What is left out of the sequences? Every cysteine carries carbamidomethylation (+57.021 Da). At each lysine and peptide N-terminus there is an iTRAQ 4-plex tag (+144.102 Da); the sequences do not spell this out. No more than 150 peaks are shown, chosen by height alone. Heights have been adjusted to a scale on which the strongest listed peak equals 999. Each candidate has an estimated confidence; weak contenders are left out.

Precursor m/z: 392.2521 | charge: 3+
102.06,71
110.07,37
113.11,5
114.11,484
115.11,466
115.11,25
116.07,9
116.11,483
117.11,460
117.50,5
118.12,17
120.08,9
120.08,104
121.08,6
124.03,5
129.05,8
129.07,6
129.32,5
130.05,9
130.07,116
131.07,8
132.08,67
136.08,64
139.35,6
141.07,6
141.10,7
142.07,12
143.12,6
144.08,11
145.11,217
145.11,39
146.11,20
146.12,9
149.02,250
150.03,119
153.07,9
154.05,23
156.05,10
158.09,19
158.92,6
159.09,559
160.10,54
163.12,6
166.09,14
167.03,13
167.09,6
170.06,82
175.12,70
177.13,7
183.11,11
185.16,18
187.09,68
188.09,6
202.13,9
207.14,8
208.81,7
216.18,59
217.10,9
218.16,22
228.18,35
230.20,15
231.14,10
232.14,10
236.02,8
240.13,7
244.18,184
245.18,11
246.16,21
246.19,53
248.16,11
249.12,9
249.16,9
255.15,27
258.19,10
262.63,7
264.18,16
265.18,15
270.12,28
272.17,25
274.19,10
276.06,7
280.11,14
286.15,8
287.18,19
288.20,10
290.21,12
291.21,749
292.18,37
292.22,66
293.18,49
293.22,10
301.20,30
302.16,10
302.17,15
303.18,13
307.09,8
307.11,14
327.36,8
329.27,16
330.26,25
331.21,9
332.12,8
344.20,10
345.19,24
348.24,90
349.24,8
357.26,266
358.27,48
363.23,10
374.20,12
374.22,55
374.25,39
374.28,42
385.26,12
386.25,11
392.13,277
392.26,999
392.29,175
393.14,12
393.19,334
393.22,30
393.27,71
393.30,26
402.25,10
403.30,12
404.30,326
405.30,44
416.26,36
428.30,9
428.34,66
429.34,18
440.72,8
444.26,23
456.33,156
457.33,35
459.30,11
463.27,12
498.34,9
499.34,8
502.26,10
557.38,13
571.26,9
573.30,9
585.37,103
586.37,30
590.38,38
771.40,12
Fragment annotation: Imm-E at 102.06; tag reporter at 114.11; tag reporter at 115.11; tag reporter at 115.11; tag reporter at 116.11; tag reporter at 117.11; tag reporter M+1 at 118.12; whole tag at 145.11; whole tag M+1 at 146.11; Imm-W at 159.09; Imm-W M+1 at 160.10; a1 at 216.18; b1 at 244.18; b1 M+1 at 245.18; y1-NH3 at 274.19; y3-NH3^2 at 287.18; y1 at 291.21; y1 M+1 at 292.22; y1 M+2 at 293.22; a2 at 329.27; b2 at 357.26; b2 M+1 at 358.27; parent-H2O^3 at 386.25; y2 at 404.30; y2 M+1 at 405.30; a3 at 428.34; a3 M+1 at 429.34; b3 at 456.33; b3 M+1 at 457.33; a4 at 557.38; b4 at 585.37; b4 M+1 at 586.37; y3 at 590.38
Leading candidate: VLVEWLK, probability 95%
Calculated mass: 1173.7365 Da
Precursor mass error: -1.7 ppm
Explained intensity: 54%
Backbone bonds with an ion: 6 of 6
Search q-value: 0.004
Protein: Protein farnesyltransferase/geranylgeranyltransferase type-1 subunit alpha (Fnta, Q61239)
Position in protein: 174-180
Organism: Mus musculus
Order taken from the database: none

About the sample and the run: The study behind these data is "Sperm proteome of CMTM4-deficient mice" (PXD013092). The sample derives from Mus musculus. Experimental condition: material: sperm; itraq mix: Cmtm4 knockout and wild type. Enzymatic digestion was performed using trypsin. The peptides were measured on Q Exactive.